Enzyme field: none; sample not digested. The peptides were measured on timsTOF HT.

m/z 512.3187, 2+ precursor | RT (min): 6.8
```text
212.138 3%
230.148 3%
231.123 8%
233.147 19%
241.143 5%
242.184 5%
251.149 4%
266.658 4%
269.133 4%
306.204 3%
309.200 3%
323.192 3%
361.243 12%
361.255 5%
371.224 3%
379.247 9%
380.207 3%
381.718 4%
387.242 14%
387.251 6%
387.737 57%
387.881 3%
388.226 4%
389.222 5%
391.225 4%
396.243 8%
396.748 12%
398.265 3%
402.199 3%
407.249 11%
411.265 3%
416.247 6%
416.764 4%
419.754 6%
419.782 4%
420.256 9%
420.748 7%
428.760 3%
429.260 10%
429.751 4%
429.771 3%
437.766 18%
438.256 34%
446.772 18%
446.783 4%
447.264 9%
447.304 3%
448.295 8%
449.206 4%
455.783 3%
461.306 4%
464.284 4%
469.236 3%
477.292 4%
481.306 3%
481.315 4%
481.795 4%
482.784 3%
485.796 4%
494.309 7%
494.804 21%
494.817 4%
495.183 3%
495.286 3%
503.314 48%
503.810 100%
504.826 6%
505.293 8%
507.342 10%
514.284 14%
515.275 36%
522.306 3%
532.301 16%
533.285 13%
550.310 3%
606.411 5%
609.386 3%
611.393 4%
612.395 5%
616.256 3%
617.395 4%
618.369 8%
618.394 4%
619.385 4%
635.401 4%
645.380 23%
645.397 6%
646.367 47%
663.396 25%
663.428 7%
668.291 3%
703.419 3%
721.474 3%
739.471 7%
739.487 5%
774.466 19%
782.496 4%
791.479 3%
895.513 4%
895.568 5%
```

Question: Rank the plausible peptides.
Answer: QGVKHIKTL
Confidence: 0.99

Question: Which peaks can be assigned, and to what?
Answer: int. KT-18 = 212.138 | int. KT = 230.148 | y2 = 233.147 | int. HI = 251.149 | b5-18(2+) = 266.658 | b6-18(2+) = 323.192 | y3 = 361.243 | int. KHI = 379.247 | b7-18(2+) = 387.242 | b7-17(2+) = 387.737 | b7(2+) = 396.243 | y7-17(2+) = 411.265 | y7(2+) = 419.782 | b8-18(2+) = 437.766 | b8-17(2+) = 438.256 | b8(2+) = 446.772 | y8(2+) = 448.295 | parent-18(2+) = 503.314 | parent-17(2+) = 503.810 | int. KHIK = 507.342 | b5-18 = 532.301 | b5-17 = 533.285 | b5 = 550.310 | y5 = 611.393 | a6 = 635.401 | b6-18 = 645.380 | b6-17 = 646.367 | b6 = 663.396 | y6-18 = 721.474 | y6 = 739.487 | b7-17 = 774.466 | b7 = 791.479 | y8 = 895.568

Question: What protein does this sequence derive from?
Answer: Clusterin (Clu, Q06890), residues 50 to 58.